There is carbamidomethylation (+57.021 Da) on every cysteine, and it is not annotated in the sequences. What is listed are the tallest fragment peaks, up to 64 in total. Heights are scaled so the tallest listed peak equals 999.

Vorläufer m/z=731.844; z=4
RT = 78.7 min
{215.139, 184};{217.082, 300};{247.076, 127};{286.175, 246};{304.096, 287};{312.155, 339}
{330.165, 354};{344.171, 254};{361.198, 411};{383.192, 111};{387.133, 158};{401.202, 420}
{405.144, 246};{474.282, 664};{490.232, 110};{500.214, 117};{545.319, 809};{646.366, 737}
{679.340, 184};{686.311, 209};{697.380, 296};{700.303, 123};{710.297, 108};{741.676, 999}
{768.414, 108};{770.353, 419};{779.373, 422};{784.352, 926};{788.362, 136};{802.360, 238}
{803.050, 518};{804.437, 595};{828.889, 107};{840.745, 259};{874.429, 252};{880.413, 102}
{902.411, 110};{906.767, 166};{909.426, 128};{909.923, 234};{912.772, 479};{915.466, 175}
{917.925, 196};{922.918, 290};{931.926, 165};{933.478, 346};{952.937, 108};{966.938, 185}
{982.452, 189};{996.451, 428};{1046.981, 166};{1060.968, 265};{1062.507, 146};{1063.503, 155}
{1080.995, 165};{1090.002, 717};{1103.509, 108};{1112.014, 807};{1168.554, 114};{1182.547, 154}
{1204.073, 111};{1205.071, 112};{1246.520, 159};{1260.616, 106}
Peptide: unidentified
Measured neutral mass: 2923.347 Da

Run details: Sample from Caulobacter vibrioides. Experimental condition: strain: NA1000 derivative; material: cells; extract: anti-FLAG co-immunoprecipitation after formaldehyde crosslinking. Cleaved with trypsin. Spectra from Q Exactive Plus, fragmentation method HCD.